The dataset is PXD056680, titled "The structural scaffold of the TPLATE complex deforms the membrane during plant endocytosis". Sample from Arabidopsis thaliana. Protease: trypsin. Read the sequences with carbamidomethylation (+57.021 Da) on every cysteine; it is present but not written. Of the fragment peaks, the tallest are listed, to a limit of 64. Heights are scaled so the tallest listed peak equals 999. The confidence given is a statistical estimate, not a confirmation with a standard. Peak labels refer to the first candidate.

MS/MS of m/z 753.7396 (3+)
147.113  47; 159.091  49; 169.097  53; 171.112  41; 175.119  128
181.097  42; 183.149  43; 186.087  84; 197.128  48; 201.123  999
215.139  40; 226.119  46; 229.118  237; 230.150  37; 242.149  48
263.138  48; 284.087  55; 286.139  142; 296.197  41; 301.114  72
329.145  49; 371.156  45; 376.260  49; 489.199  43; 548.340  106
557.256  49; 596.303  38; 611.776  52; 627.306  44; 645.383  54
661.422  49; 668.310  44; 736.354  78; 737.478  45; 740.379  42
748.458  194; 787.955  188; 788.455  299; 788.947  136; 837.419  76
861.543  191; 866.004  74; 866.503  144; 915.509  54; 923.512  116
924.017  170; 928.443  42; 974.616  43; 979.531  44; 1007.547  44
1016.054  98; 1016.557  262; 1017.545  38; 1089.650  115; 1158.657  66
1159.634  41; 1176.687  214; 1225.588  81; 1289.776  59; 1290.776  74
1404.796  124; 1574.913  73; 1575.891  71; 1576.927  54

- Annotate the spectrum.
  147.113 -> y1, 376.260 -> y3, 548.340 -> y5, 661.422 -> y6, 748.458 -> y7, 861.543 -> y8, 974.616 -> y9, 1089.650 -> y10, 1176.687 -> y11, 1289.776 -> y12, 645.383 -> y12^2, 1404.796 -> y13, 1574.913 -> y15, 787.955 -> y15^2, 866.004 -> y17^2, 923.512 -> y18^2, 1016.054 -> y20^2, 229.118 -> b2, 286.139 -> b3, 1007.547 -> y20-NH3^2, 837.419 -> b9-H2O, 201.123 -> a2, 171.112 -> internal IG, 186.087 -> internal GQ, 197.128 -> internal LT-H2O, 215.139 -> internal LT, 230.150 -> internal TK, 301.114 -> internal GQD, 329.145 -> internal DGVG, 788.455 -> y15^2+i, 866.503 -> y17^2+i, 924.017 -> y18^2+i, 1290.776 -> y12+i

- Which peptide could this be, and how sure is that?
  1) DIGQDGVGLDLSDILSLTATKK	99%

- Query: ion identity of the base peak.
  m/z 201.123 is labelled a2, which refers to the first 2 residues (DI), charge 1+, minus CO.

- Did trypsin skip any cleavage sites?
  Cleavage was missed after K21, for a total of 1.